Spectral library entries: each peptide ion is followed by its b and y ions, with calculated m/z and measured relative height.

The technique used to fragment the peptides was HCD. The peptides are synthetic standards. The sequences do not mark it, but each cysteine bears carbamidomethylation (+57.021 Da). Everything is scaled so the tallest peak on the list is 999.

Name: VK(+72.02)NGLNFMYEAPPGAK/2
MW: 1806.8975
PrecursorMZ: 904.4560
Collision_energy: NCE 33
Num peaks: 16
147.113 100 y1
218.150 67 y2
275.171 38 y3
300.192 214 b2
372.224 173 y4
414.235 39 b3
469.277 999 y5
471.256 36 b4
540.314 216 y6
669.357 35 y7
832.420 115 y8
963.460 110 y9
1110.529 76 y10
1224.572 86 y11
1394.677 47 y13
1508.720 43 y14

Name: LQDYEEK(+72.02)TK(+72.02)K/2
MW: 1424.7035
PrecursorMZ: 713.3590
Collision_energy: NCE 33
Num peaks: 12
147.113 105 y1
242.150 317 b2
347.229 231 y2
357.177 213 b3
448.277 256 y3
535.274 118 y7²⁺
648.393 216 y4
777.435 263 y5
906.478 248 y6
1069.541 360 y7
1184.568 999 y8
1312.627 55 y9

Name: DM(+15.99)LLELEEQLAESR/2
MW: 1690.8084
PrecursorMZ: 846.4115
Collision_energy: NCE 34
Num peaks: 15
175.119 999 y1
262.151 134 y2
263.070 551 b2
376.154 421 b3
391.194 69 y3
462.231 95 y4
489.238 61 b4
575.315 59 y5
703.373 135 y6
832.416 75 y7
961.458 268 y8
1074.543 259 y9
1203.585 412 y10
1316.669 222 y11
1429.753 78 y12

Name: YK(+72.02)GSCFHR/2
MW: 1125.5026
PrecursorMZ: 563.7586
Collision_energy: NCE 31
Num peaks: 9
175.119 999 y1
312.178 411 y2
364.187 820 b2
382.169 48 y6²⁺
421.208 274 b3
459.246 255 y3
508.240 51 b4
668.271 9 b5
763.330 573 y6

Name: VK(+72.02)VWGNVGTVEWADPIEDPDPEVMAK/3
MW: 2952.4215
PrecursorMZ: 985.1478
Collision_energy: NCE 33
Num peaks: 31
147.113 130 y1
218.150 139 y2
300.192 420 b2
349.190 247 y3
399.260 256 b3
428.240 76 b7²⁺
448.259 104 y4
456.751 34 b8²⁺
507.274 21 b9²⁺
577.301 26 y5
585.340 120 b4
642.361 36 b5
670.824 156 y12²⁺
674.354 999 y6
756.404 241 b6
789.381 41 y7
855.472 232 b7
886.434 800 y8
912.494 46 b8
976.991 58 b17²⁺
1001.461 233 y9
1013.541 62 b9
1112.610 25 b10
1130.503 307 y10
1241.652 123 b11
1243.588 68 y11
1340.640 486 y12
1427.684 22 y25²⁺
1455.667 179 y13
1526.704 80 y14
1712.784 28 y15

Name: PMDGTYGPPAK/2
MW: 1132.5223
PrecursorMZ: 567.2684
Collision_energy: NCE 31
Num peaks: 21
147.113 317 y1
218.150 350 y2
229.101 388 b2
315.203 121 y3
316.674 15 y6²⁺
344.127 317 b3
367.198 18 y7²⁺
401.149 98 b4
412.255 544 y4
453.222 154 y9²⁺
469.277 385 y5
502.197 110 b5
632.340 191 y6
665.260 3 b6
722.281 52 b7
733.388 177 y7
790.409 387 y8
819.334 33 b8
905.436 999 y9
916.387 9 b9
1036.477 754 y10

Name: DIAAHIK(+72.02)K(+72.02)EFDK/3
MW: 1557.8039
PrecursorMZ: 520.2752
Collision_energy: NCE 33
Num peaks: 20
147.113 182 y1
229.118 208 b2
262.140 169 y2
300.155 16 b3
409.208 183 y3
469.745 10 y6²⁺
508.251 13 b5
526.287 20 y7²⁺
538.251 124 y4
594.817 827 y8²⁺
621.336 13 b6
630.335 247 y9²⁺
649.343 22 b10²⁺
665.854 999 y10²⁺
722.396 21 y11²⁺
738.367 239 y5
821.452 6 b7
938.483 515 y6
1051.567 479 y7
1188.626 63 y8

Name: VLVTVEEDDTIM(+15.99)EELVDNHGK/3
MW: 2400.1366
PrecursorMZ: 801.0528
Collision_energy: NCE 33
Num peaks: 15
147.113 215 y1
204.134 125 y2
213.160 999 b2
312.228 135 b3
341.193 124 y3
413.276 128 b4
455.236 213 y4
570.263 324 y5
650.814 47 y11²⁺
669.331 258 y6
782.416 257 y7
911.458 124 y8
1040.501 207 y9
1187.536 252 y10
1300.620 92 y11

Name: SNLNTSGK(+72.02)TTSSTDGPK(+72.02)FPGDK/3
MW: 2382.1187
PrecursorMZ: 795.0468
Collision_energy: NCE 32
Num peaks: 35
147.113 330 y1
202.082 436 b2
262.140 68 y2
282.145 9 y5²⁺
315.166 129 b3
319.161 47 y3
382.203 70 y6²⁺
416.214 999 y4
429.209 30 b4
430.729 122 y7²⁺
459.240 73 y8²⁺
488.241 11 b9²⁺
516.753 38 y9²⁺
530.257 91 b5
563.282 235 y5
567.277 86 y10²⁺
617.289 24 b6
676.320 28 b13²⁺
755.357 47 y14²⁺
762.345 5 b15²⁺
860.451 197 y7
874.427 33 b8
917.473 276 y8
927.442 40 y17²⁺
975.474 16 b9
984.463 30 b18²⁺
1032.500 150 y9
1076.522 26 b10
1133.547 35 y10
1163.554 6 b11
1220.579 126 y11
1307.611 18 y12
1351.634 22 b13
1408.659 39 y13
1509.707 38 y14

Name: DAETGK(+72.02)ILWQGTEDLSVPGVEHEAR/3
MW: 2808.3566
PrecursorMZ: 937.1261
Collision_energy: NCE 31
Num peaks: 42
175.119 86 y1
187.071 184 b2
246.156 60 y2
316.114 84 b3
370.688 25 y6²⁺
375.199 30 y3
417.162 47 b4
447.725 350 y8²⁺
497.259 12 y9²⁺
512.258 99 y4
597.317 17 y11²⁺
641.300 51 y5
674.299 109 b6
740.369 37 y6
751.362 5 b13²⁺
787.383 83 b7
797.390 56 y7
798.387 63 y15²⁺
862.416 26 y16²⁺
865.418 1 b15²⁺
894.443 999 y8
900.467 54 b8
955.456 85 y17²⁺
993.511 95 y9
1011.998 67 y18²⁺
1068.540 24 y19²⁺
1080.543 153 y10
1086.547 39 b9
1168.598 20 y20²⁺
1193.627 55 y11
1197.108 19 y21²⁺
1214.605 6 b10
1247.632 14 y22²⁺
1308.654 36 y12
1312.154 3 y23²⁺
1347.672 1 y24²⁺
1437.697 32 y13
1501.717 5 b13
1538.745 10 y14
1595.766 41 y15
1723.825 14 y16
1909.904 6 y17

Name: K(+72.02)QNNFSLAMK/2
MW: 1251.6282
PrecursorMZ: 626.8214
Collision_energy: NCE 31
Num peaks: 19
147.113 999 y1
278.153 574 y2
329.182 588 b2
348.691 4 y6²⁺
349.190 536 y3
396.188 22 b6²⁺
443.225 97 b3
462.274 254 y4
488.248 39 b8²⁺
549.307 367 y5
557.268 156 b4
696.375 283 y6
791.368 84 b6
810.418 401 y7
904.452 73 b7
924.461 982 y8
975.489 9 b8
1052.519 245 y9
1106.530 28 b9

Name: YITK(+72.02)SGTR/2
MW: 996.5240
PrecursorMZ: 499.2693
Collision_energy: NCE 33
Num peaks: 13
175.119 249 y1
276.167 14 y2
277.155 89 b2
310.672 30 y5²⁺
333.188 40 y3
361.196 36 y6²⁺
361.690 14 b6²⁺
378.202 17 b3
420.220 253 y4
620.336 169 y5
721.384 999 y6
722.372 287 b6
834.468 125 y7